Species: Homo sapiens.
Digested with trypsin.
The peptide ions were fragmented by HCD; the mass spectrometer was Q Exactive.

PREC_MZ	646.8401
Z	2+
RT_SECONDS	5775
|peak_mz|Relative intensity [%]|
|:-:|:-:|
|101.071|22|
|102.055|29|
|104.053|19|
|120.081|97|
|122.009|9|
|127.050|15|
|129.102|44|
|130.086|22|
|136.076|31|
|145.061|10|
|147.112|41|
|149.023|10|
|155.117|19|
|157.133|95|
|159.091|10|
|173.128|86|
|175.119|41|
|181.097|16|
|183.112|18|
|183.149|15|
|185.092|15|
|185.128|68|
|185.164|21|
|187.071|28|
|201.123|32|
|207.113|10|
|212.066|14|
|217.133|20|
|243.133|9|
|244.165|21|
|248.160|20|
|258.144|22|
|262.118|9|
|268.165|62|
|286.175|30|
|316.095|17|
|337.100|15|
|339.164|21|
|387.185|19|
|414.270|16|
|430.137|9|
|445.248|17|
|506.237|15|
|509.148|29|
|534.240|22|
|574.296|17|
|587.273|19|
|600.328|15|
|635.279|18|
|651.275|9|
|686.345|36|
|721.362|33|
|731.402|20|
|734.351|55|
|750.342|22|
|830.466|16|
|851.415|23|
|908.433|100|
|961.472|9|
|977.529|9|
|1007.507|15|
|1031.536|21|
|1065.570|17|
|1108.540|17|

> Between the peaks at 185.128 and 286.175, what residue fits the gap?
Gap of 101.047 observed, consistent with residue mass 101.048 for threonine (T).

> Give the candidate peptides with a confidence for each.
1) ALTVGGFIEEEK, very strong

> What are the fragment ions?
102.055 = imm. E, 120.081 = imm. F, 129.102 = y1-H2O, 130.086 = y1-NH3, 147.112 = y1, 157.133 = a2, 185.128 = b2, 258.144 = y2-H2O, 262.118 = internal-GGF, 268.165 = b3-H2O, 286.175 = b3, 387.185 = y3-H2O, 534.240 = y4, 851.415 = y7, 908.433 = y8, 1007.507 = y9, 1108.540 = y10